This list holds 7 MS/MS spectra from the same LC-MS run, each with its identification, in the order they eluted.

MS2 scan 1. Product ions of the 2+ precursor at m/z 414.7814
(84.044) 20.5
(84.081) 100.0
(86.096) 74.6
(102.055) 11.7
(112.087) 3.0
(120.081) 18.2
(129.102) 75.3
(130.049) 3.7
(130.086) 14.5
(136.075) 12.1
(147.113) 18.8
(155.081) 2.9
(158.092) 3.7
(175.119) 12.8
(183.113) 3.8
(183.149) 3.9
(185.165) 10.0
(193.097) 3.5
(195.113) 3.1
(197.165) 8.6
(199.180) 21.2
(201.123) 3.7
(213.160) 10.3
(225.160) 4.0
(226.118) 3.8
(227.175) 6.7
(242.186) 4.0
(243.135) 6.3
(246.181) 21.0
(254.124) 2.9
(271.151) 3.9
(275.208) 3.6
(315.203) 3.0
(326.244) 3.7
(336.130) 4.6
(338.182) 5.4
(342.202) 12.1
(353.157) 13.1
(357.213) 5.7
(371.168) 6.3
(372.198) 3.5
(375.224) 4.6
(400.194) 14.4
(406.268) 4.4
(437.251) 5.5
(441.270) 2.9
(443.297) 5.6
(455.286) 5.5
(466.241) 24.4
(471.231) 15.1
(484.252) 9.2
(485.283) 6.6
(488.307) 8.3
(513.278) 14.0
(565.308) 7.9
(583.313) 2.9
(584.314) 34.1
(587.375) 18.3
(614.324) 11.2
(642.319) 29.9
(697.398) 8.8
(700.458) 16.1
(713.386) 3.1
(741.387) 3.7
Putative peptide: KLVLEVK - very high
Assigned peaks: 84.04 imm. E-18, 84.08 imm. K-17, 86.10 imm. L/I, 102.06 imm. E, 129.10 y1-18, 130.09 y1-17, 147.11 y1, 225.16 b2-17, 242.19 b2, 246.18 y2, 326.24 internal LVL, 342.20 internal VLE, 357.21 y3-18, 375.22 y3, 406.27 p-17^2+, 441.27 internal VLEV, 455.29 internal LVLE, 488.31 y4, 587.38 y5, 700.46 y6

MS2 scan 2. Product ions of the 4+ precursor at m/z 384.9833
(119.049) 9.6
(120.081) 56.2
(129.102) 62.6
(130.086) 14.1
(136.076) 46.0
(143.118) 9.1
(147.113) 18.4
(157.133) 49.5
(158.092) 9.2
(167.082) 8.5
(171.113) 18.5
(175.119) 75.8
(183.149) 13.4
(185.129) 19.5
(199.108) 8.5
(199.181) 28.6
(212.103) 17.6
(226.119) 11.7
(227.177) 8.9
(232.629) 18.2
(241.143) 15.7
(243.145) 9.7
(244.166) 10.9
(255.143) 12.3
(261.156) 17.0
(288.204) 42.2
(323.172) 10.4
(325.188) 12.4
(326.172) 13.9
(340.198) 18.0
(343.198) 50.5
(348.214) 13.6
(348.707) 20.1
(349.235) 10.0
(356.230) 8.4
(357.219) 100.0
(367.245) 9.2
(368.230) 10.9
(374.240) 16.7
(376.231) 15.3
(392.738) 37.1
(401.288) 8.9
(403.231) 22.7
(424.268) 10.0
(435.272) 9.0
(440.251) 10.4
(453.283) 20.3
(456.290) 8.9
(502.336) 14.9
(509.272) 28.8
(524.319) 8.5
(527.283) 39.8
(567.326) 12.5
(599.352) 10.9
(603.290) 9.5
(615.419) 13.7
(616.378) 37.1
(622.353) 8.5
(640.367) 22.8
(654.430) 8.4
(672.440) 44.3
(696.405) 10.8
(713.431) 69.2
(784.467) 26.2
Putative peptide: KVDPSLIAPNKLNK - very high
Assigned peaks: 129.10 y1-18, 130.09 y1-17, 147.11 y1, 157.13 internal IA-28, 185.13 internal IA, 199.18 internal LI-28, 212.10 internal PN, 227.18 internal LI, 243.15 y2-18, 255.14 b5-18^2+, 261.16 y2, 325.19 b3-18, 326.17 b3-17, 340.20 internal PNK, 343.20 b3, 348.71 y6-17^2+, 356.23 y3-18, 357.22 y6^2+, 374.24 y3, 392.74 y7^2+, 440.25 b4, 453.28 internal PNKL, 502.34 y4, 509.27 b5-18, 527.28 b5, 567.33 internal PNKLN, 599.35 y5-17, 616.38 y5, 622.35 b6-18, 640.37 b6, 696.41 y6-17, 713.43 y6, 784.47 y7

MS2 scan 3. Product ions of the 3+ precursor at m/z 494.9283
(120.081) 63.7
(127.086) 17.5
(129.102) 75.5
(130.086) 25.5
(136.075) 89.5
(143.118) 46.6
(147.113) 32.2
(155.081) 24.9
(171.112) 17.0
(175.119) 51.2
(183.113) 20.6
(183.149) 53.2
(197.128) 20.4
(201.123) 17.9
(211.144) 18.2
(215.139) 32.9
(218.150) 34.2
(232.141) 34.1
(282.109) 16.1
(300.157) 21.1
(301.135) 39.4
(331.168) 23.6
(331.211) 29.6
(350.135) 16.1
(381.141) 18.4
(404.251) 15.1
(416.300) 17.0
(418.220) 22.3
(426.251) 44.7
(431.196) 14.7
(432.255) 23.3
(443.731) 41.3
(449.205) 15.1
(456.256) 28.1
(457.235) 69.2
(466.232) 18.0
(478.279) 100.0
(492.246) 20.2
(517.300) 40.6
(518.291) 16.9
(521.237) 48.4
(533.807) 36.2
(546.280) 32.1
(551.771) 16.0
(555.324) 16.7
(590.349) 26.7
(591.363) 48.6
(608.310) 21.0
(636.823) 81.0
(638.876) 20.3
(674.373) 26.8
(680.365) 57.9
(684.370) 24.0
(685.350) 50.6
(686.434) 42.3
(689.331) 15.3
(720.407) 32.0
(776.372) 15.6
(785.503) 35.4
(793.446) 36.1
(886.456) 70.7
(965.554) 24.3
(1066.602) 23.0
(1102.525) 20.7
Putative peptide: IPGLSEPDKQGWR - very high
Assigned peaks: 175.12 y1, 183.15 a2, 211.14 b2, 418.22 y3, 443.73 y7^2+, 457.24 y12^3+, 546.28 y4, 551.77 y9^2+, 608.31 y10^2+, 636.82 y11^2+, 674.37 y5, 685.35 y12^2+, 886.46 y7, 1102.53 y9

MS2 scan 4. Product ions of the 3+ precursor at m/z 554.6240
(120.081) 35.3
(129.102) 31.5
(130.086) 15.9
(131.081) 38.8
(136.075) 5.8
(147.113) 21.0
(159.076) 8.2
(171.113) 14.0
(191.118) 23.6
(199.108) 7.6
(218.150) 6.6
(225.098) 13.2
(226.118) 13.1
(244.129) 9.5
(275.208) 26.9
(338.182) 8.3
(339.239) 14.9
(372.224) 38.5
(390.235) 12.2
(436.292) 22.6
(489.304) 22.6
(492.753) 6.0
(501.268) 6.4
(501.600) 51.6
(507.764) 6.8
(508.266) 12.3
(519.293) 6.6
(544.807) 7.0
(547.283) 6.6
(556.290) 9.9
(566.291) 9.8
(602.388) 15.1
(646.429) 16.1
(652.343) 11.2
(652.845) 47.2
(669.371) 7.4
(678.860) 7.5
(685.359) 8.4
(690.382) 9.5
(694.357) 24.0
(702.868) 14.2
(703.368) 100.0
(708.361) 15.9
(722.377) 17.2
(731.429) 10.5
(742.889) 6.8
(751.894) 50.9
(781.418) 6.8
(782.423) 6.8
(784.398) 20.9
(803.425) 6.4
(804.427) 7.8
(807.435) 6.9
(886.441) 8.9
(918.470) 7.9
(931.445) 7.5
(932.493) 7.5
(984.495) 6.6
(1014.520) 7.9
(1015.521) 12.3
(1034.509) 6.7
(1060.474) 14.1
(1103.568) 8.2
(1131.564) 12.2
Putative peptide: AFSHLLDM[Oxidation]ELVDKK - very high
Assigned peaks: 120.08 imm. F, 129.10 y1-18, 130.09 y1-17, 147.11 y1, 191.12 a2, 275.21 y2, 338.18 internal SHL, 372.22 y3-18, 390.24 y3, 489.30 y4, 556.29 b5, 602.39 y5, 669.37 b6, 678.86 y11^2+, 690.38 y12-64^2+, 722.38 y12^2+, 731.43 y6, 784.40 b7, 1060.47 b9

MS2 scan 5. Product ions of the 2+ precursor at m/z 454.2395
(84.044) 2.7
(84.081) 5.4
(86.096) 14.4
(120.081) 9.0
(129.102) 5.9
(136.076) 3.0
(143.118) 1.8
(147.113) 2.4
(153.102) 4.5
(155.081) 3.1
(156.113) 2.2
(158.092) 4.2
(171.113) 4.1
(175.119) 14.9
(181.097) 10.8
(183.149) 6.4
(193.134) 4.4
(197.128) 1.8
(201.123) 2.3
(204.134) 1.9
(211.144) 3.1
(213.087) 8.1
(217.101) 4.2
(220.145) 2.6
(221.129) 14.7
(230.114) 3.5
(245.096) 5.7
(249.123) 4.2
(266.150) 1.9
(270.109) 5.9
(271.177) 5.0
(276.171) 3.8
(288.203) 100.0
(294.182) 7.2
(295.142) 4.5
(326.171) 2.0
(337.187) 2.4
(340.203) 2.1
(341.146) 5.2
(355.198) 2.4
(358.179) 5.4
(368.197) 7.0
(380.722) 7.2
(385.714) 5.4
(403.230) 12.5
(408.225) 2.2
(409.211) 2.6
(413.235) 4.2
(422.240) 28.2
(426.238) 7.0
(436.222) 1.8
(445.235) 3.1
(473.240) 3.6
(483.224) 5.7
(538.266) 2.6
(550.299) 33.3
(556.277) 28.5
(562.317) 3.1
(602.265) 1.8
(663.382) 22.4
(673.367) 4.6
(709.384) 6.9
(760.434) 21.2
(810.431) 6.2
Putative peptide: M[Oxidation]PLFDLR - very high
Assigned peaks: 86.10 imm. L/I, 120.08 imm. F, 158.09 y1-17, 175.12 y1, 181.10 b2-64, 183.15 internal PL-28, 211.14 internal PL, 217.10 a2, 245.10 b2, 271.18 y2-17, 288.20 y2, 294.18 b3-64, 358.18 b3, 380.72 y6^2+, 403.23 y3, 422.24 p-64^2+, 445.24 p-18^2+, 473.24 internal PLFD, 550.30 y4, 556.28 b5-64, 602.27 b5-18, 663.38 y5, 760.43 y6

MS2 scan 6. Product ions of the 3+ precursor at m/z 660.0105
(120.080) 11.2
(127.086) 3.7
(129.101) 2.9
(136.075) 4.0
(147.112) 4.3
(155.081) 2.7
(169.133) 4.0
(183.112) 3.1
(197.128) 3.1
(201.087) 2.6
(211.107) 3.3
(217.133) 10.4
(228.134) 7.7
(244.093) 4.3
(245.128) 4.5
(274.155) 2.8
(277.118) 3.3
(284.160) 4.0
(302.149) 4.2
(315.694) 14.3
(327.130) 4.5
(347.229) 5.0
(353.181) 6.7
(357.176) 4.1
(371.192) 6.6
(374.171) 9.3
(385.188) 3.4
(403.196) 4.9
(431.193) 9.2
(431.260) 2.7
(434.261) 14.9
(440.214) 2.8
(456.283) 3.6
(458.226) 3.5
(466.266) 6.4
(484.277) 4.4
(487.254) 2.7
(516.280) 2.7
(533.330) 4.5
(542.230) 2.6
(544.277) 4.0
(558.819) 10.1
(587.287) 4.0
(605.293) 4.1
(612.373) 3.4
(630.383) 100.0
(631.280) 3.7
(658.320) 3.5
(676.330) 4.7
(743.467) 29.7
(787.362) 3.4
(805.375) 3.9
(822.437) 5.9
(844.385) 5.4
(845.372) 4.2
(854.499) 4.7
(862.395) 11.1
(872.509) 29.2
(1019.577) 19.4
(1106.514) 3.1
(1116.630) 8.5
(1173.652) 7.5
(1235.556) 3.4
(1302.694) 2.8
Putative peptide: LNETFAEGPFELPVSSIK - very high
Assigned peaks: 120.08 imm. F, 127.09 internal GP-28, 129.10 y1-18, 147.11 y1, 155.08 internal GP, 169.13 internal PV-28, 197.13 internal PV, 201.09 internal AE, 211.11 b2-17, 217.13 internal PF-28, 228.13 b2, 244.09 internal NE, 245.13 internal PF, 277.12 internal FE, 284.16 internal PVS, 302.15 internal GPF, 315.69 y6^2+, 347.23 y3, 357.18 b3, 371.19 internal PVSS, 374.17 internal PFE, 431.19 internal EGPF, 434.26 y4, 440.21 b4-18, 458.23 b4, 484.28 internal PVSSI, 487.25 internal PFEL, 533.33 y5, 558.82 y10^2+, 587.29 b5-18, 605.29 b5, 612.37 y6-18, 630.38 y6, 658.32 b6-18, 676.33 b6, 743.47 y7, 787.36 b7-18, 805.38 b7, 844.39 b8-18, 845.37 b8-17, 854.50 y8-18, 862.40 b8, 872.51 y8, 1019.58 y9, 1106.51 b10, 1116.63 y10, 1173.65 y11, 1235.56 b11, 1302.69 y12

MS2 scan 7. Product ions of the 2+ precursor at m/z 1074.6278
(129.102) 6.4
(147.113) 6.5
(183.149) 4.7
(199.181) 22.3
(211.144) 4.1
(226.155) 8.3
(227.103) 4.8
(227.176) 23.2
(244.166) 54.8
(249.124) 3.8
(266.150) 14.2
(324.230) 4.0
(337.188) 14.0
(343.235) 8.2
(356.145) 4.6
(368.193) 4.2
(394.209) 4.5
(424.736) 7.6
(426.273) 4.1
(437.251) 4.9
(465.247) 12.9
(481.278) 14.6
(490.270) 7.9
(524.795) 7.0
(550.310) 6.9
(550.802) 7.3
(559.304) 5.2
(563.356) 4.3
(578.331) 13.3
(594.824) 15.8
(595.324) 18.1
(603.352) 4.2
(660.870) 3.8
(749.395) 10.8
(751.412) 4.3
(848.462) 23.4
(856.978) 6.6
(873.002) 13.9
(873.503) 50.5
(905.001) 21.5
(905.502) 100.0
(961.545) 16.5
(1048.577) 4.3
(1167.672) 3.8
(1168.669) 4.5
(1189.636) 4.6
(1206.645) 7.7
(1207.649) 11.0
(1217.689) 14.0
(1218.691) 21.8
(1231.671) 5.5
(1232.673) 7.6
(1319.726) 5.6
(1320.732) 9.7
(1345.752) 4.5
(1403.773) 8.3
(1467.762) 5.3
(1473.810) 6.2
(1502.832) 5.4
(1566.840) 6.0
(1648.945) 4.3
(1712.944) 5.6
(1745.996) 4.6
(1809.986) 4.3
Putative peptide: ILIPPAAGALGNVLSSAIM[Oxidation]VPK - high
Assigned peaks: 129.10 y1-18, 147.11 y1, 199.18 a2, 226.16 y2-18, 227.18 b2, 244.17 y2, 266.15 internal PPA, 324.23 internal LIP, 337.19 internal PPAA, 343.24 y3, 368.19 internal PAAGA, 394.21 internal PPAAG, 426.27 y4-64, 465.25 internal PPAAGA, 481.28 internal PAAGAL, 490.27 y4, 603.35 y5, 848.46 y8, 873.00 y19-64^2+, 905.00 y19^2+, 961.55 y9, 1167.67 y12-64, 1168.67 y12-64 iso1, 1231.67 y12, 1232.67 y12 iso1

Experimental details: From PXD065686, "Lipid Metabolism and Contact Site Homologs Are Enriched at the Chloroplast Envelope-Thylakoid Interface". The sample was obtained from Lathyrus oleraceus. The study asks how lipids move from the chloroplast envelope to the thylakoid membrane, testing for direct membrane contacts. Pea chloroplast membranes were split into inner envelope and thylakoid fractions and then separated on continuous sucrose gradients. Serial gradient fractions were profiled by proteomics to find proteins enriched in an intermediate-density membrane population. Experimental condition: material: chloroplast membrane fraction; extract: sucrose gradient membrane fraction, in-gel tryptic digest. Proteins were proteolysed with trypsin. MS used: Orbitrap Eclipse.